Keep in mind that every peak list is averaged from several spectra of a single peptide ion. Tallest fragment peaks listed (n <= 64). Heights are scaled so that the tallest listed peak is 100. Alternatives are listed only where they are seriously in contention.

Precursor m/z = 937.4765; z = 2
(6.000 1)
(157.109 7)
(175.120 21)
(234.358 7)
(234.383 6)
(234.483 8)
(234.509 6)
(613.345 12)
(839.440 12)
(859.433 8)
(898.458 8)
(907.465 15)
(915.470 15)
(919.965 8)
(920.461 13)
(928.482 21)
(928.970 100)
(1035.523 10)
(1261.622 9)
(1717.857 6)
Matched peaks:
* 175.120 = y_1
* 613.345 = y_5
* 839.440 = y_7
* 1717.857 = y_14
* 859.433 = y_14++
* 898.458 = b_7
* 1035.523 = b_8
* 1261.622 = b_10
* 157.109 = y_1-H2O
* 928.482 = precursor-H2O++
* 928.970 = precursor-NH3++
Putative IDs:
#1 RFYGVQFHPEVTHTR | probable, 90%
Modified residues: none | Elemental formula: C86H124N26O22 | Monoisotopic mass: 1872.9383 Da | Share of listed intensity explained: 73% | Protein: GMP synthase [glutamine-hydrolyzing] (guaA, P04079) | Protein positions: 174-188 | Taxon: Escherichia coli | Order not fixed by the main ion series: F2-F7, P9-E10, V11-T14

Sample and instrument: This sample is of Escherichia coli origin. For these spectra the fragmentation method was HCD.